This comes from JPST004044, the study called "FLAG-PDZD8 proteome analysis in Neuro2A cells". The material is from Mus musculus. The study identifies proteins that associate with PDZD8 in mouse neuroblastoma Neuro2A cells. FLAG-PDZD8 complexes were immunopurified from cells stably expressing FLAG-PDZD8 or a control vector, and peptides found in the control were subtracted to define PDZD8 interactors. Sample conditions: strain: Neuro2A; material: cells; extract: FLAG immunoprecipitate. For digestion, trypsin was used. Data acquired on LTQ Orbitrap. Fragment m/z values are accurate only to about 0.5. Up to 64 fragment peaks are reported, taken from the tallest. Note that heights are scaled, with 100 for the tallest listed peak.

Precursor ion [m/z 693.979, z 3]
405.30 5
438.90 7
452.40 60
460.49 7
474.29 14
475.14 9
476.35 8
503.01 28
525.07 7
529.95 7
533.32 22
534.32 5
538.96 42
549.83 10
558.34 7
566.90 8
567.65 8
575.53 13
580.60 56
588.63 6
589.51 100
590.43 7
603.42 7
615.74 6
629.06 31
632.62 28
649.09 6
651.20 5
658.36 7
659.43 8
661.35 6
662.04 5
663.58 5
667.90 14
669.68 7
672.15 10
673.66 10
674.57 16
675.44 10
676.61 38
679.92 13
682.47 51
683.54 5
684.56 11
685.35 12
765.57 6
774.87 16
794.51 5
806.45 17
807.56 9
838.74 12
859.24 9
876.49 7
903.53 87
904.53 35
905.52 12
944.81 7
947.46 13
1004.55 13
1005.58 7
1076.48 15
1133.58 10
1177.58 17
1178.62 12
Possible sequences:
1. (cam)-C(cam)QEKC(cam)LAETPLC(cam)GATER (low)
2. C(cam)QE(cam)KC(cam)LAETPLC(cam)GATER (very low)
These differ only in where the modification sits.
Fragment matches for the first candidate:
405.30 → y3
476.35 → y4
533.32 → y5
806.45 → y7
903.53 → y8
452.40 → y8^2+
1004.55 → y9
503.01 → y9^2+
1133.58 → y10
659.43 → y12^2+
876.49 → b6
438.90 → b6^2+
947.46 → b7
474.29 → b7^2+
1076.48 → b8
538.96 → b8^2+
1177.58 → b9
589.51 → b9^2+
838.74 → b14^2+
558.34 → y10-H2O^2+
629.06 → b10-H2O^2+
685.35 → b11-H2O^2+
534.32 → y5 isotope
807.56 → y7 isotope
904.53 → y8 isotope
1005.58 → y9 isotope
1178.62 → b9 isotope